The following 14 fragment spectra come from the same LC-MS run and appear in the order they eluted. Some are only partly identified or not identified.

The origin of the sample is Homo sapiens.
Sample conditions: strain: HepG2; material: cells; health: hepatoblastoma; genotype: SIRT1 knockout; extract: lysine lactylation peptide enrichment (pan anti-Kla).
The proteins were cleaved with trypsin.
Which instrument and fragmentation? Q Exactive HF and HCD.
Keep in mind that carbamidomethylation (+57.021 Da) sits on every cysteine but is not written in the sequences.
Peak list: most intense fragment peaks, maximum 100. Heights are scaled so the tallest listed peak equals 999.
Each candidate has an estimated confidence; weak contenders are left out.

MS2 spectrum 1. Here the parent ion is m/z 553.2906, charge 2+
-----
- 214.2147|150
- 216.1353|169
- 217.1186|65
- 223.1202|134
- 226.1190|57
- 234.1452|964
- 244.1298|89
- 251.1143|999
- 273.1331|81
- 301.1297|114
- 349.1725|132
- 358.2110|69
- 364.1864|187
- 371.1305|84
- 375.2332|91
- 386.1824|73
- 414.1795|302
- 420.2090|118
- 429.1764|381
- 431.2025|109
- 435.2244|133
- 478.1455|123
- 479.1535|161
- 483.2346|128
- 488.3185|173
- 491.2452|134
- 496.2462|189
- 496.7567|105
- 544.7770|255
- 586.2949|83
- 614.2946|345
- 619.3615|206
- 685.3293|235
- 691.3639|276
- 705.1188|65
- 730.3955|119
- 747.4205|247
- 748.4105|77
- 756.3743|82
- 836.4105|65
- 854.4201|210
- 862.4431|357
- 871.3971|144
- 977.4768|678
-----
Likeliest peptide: KDDQMLK(+72.02)R
Confidence: probable
Formula: C45H80N14O16S
Backbone bonds with an ion: 6 of 7
Protein's organism: Homo sapiens
Residues the ladder does not order: K7-R8
Peak identities:
* 375.2332 = y2
* 488.3185 = y3
* 619.3615 = y4
* 747.4205 = y5
* 862.4431 = y6
* 977.4768 = y7
* 244.1298 = b2
* 358.2110 = y2-17
* 730.3955 = y5-17
* 226.1190 = b2-18
* 216.1353 = a2
* 544.7770 = parent-17^2+

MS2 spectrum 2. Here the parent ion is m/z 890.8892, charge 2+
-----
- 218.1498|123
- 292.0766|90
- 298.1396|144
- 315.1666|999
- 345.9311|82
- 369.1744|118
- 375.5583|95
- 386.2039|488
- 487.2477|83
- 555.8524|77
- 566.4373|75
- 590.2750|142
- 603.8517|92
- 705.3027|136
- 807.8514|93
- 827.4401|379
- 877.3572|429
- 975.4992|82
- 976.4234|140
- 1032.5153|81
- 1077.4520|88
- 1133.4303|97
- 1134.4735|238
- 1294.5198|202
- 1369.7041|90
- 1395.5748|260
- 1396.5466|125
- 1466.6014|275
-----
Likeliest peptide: NK(+72.02)ATCGTVGDDNEEAK
Confidence: likely
Peak identities:
* 218.1498 = y2
* 590.2750 = y5
* 705.3027 = y6
* 877.3572 = y8
* 976.4234 = y9
* 1077.4520 = y10
* 1134.4735 = y11
* 1294.5198 = y12
* 1395.5748 = y13
* 1466.6014 = y14
* 315.1666 = b2
* 386.2039 = b3
* 487.2477 = b4
* 298.1396 = b2-17
* 369.1744 = b3-17

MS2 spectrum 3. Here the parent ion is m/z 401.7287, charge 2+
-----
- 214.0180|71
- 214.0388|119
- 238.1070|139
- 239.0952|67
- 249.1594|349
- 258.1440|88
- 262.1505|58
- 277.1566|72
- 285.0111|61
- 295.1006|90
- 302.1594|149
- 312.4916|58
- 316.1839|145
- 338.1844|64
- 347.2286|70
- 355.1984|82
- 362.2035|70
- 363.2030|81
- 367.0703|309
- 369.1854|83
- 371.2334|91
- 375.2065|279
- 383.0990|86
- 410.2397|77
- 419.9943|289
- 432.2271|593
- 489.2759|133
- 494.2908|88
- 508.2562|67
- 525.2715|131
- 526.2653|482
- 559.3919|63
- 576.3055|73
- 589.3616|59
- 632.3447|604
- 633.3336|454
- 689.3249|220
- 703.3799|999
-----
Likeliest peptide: VAK(+72.02)GPMK
Confidence: probable
Formula: C35H63N9O10S
Backbone bonds with an ion: 4 of 6
Protein's organism: Homo sapiens
Residues the ladder does not order: P5-K7
Peak identities:
* 375.2065 = y3
* 432.2271 = y4
* 632.3447 = y5
* 703.3799 = y6
* 371.2334 = b3
* 410.2397 = b4-18
* 355.1984 = internal K(+72.02)GP

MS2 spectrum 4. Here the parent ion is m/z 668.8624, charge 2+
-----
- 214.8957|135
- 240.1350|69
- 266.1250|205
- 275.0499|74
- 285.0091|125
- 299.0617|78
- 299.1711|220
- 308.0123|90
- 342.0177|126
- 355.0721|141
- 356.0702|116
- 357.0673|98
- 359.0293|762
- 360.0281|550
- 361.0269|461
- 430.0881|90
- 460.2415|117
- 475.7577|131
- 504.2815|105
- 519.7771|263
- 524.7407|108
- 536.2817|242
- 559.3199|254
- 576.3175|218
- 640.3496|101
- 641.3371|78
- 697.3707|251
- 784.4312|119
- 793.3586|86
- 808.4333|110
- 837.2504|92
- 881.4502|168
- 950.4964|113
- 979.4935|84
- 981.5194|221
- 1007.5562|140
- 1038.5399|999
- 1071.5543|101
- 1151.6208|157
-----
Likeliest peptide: NAIGGGGIGHQK(+72.02)R
Confidence: unlikely
Peak identities:
* 981.5194 = y9
* 1038.5399 = y10
* 519.7771 = y10^2+
* 1151.6208 = y11
* 576.3175 = y11^2+
* 299.1711 = b3
* 640.3496 = b8
* 697.3707 = b9

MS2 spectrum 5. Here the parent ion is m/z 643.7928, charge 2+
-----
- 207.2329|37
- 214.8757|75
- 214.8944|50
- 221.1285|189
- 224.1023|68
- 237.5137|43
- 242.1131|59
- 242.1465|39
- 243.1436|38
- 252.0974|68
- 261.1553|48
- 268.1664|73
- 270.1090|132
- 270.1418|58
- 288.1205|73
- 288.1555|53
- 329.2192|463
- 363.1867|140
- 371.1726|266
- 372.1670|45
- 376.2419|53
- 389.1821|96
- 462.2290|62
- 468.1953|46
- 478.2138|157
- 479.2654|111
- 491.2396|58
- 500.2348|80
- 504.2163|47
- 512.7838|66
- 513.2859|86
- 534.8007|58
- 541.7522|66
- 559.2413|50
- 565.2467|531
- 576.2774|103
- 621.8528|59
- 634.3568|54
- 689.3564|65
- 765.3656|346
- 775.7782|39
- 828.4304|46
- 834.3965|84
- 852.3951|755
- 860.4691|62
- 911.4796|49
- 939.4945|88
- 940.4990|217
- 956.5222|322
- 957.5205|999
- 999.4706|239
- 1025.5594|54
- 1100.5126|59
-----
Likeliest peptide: EGTFSK(+72.02)SDSEK
Confidence: probable
Formula: C53H83N13O24
Backbone bonds with an ion: 7 of 10
Protein's organism: Homo sapiens
Residues the ladder does not order: E1-G2, S9-K11
Peak identities:
* 363.1867 = y3
* 478.2138 = y4
* 565.2467 = y5
* 765.3656 = y6
* 852.3951 = y7
* 999.4706 = y8
* 500.2348 = y8^2+
* 1100.5126 = y9
* 288.1205 = b3
* 541.7522 = y9-18^2+
* 270.1090 = b3-18

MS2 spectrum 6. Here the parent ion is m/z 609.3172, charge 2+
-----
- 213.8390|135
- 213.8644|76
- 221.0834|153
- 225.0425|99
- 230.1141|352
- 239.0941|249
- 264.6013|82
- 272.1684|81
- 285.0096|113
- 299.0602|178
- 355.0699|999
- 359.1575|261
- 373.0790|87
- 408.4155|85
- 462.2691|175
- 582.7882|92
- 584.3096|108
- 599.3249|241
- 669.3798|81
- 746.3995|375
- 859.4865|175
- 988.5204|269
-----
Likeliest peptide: TQEIFHSK(+72.02)R
Confidence: probable
Formula: C53H84N16O17
Backbone bonds with an ion: 5 of 8
Protein's organism: Homo sapiens
Residues the ladder does not order: T1-Q2, S7-R9
Peak identities:
* 462.2691 = y3
* 599.3249 = y4
* 746.3995 = y5
* 859.4865 = y6
* 988.5204 = y7
* 230.1141 = b2
* 359.1575 = b3

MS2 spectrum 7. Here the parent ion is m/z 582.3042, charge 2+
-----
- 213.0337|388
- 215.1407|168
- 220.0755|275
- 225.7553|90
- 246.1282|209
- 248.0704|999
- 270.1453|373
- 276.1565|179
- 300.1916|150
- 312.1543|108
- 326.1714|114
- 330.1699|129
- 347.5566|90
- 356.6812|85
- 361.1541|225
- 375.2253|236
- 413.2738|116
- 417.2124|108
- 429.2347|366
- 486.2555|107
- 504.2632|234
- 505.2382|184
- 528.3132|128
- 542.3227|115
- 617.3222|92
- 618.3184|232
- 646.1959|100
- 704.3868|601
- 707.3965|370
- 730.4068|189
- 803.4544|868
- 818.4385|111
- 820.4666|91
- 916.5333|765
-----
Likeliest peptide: SCLVK(+72.02)EVEK
Confidence: probable
Formula: C49H86N12O18S
Backbone bonds with an ion: 6 of 8
Protein's organism: Homo sapiens
Residues the ladder does not order: S1-C2, E8-K9
Peak identities:
* 276.1565 = y2
* 375.2253 = y3
* 504.2632 = y4
* 704.3868 = y5
* 803.4544 = y6
* 916.5333 = y7
* 248.0704 = b2
* 361.1541 = b3
* 486.2555 = y4-18
* 220.0755 = a2
* 300.1916 = internal VK(+72.02)
* 413.2738 = internal LVK(+72.02)
* 429.2347 = internal VK(+72.02)E
* 542.3227 = internal LVK(+72.02)E

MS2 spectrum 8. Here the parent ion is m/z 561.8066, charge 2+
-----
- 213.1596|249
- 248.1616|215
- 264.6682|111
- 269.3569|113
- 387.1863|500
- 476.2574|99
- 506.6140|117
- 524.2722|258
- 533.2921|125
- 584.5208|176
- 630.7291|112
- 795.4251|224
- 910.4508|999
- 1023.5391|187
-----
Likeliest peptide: VIDAK(+72.02)FETK
Confidence: likely
Peak identities:
* 248.1616 = y2
* 524.2722 = y4
* 795.4251 = y6
* 910.4508 = y7
* 1023.5391 = y8
* 213.1596 = b2
* 387.1863 = internal DAK(+72.02)

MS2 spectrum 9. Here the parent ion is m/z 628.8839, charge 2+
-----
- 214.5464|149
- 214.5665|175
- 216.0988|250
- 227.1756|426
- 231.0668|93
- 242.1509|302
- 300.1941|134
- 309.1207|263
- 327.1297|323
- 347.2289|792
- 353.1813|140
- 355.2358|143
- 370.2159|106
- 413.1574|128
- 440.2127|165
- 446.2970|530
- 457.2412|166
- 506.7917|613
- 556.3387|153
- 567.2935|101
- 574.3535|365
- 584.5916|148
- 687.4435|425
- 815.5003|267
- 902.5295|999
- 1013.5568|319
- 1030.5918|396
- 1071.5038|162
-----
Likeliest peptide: LLQSQLQVK(+72.02)K
Confidence: probable
Formula: C56H101N15O17
Backbone bonds with an ion: 7 of 9
Protein's organism: Homo sapiens
Residues the ladder does not order: K9-K10
Peak identities:
* 347.2289 = y2
* 446.2970 = y3
* 574.3535 = y4
* 687.4435 = y5
* 815.5003 = y6
* 902.5295 = y7
* 1030.5918 = y8
* 227.1756 = b2
* 355.2358 = b3
* 1013.5568 = y8-17
* 506.7917 = y8-18^2+
* 216.0988 = internal QS
* 242.1509 = internal LQ
* 300.1941 = internal VK(+72.02)
* 457.2412 = internal LQSQ

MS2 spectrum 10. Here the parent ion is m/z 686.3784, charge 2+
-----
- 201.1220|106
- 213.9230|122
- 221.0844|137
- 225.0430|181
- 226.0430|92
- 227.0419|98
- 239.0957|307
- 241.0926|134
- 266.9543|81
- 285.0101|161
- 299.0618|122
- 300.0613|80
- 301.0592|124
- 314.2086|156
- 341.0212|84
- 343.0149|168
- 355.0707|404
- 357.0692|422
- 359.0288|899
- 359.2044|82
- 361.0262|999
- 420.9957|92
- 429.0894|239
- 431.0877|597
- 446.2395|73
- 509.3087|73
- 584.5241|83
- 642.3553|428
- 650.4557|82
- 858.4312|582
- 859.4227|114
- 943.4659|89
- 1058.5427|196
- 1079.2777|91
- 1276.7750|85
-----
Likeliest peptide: TVLISSEGK(+72.02)THK
Confidence: unlikely
Peak identities:
* 642.3553 = y5
* 858.4312 = y7
* 1058.5427 = y9
* 201.1220 = b2
* 314.2086 = b3

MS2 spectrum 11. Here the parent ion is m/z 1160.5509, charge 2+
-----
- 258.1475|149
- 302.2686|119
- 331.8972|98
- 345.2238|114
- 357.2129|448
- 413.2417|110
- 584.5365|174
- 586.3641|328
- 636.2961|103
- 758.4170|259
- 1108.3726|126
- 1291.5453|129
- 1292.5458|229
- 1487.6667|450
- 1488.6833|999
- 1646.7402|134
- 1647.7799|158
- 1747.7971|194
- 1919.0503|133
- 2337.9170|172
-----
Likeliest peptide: K(+72.02)GVSQTGTPVCEEDGDAGLGIR via the M+2 peak
Confidence: unlikely
Other possibilities: K(+72.02)GVSQ(+0.98)TGTPVCEEDGDAGLGIR via the M+1 peak - unlikely
Peak identities for the leading candidate:
* 345.2238 = y3
* 586.3641 = y6
* 758.4170 = y8
* 1291.5453 = y12
* 1487.6667 = y14
* 258.1475 = b2
* 357.2129 = b3
* 1292.5458 = y12 isotope

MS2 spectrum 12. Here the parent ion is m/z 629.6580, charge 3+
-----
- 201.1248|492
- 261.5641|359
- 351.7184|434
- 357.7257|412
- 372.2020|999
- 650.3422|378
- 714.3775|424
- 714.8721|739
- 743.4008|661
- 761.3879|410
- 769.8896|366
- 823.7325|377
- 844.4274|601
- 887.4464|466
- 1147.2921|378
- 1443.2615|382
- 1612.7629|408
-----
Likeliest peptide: LSMQQK(+72.02)QLDWRPER
Confidence: unlikely
Peak identities:
* 743.4008 = y5
* 372.2020 = y5^2+
* 650.3422 = y9^2+
* 714.3775 = y10^2+
* 887.4464 = y13^2+
* 201.1248 = b2
* 769.8896 = y11-17^2+

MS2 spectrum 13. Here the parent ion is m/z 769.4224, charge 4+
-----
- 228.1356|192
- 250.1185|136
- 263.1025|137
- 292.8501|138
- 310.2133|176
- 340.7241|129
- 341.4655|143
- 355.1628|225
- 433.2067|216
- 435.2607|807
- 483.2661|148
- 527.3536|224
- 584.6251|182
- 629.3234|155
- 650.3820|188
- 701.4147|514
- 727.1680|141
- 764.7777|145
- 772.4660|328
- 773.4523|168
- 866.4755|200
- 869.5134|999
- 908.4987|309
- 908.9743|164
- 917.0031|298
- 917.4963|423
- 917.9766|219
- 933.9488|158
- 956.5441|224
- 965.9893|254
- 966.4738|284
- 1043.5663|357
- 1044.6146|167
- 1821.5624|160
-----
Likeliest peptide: VAFDPEQKPLHGVLK(+72.02)TPTSSPASSPLVAK via the M+1 peak
Confidence: unlikely
Other possibilities: VAFDPEQK(+72.02)PLHGVLKTPTSSPASSPLVAK via the M+1 peak - unlikely
Peak identities for the leading candidate:
* 527.3536 = y5
* 701.4147 = y7
* 772.4660 = y8
* 869.5134 = y9
* 435.2607 = y9^2+
* 956.5441 = y10
* 1043.5663 = y11
* 433.2067 = b4
* 866.4755 = b15^2+
* 917.0031 = b16^2+
* 908.4987 = b16-17^2+
* 263.1025 = internal FD
* 310.2133 = internal PLV
* 355.1628 = internal PEQ

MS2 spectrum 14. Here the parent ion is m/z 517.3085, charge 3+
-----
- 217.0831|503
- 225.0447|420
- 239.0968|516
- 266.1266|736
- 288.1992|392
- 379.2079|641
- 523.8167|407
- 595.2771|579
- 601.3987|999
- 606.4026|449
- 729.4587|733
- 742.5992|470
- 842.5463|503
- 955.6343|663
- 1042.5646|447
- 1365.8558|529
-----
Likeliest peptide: SEAGHLLLQK(+72.02)LLR
Confidence: likely
Peak identities:
* 288.1992 = y2
* 601.3987 = y4
* 729.4587 = y5
* 842.5463 = y6
* 955.6343 = y7
* 217.0831 = b2
* 595.2771 = b6
* 379.2079 = internal AGHL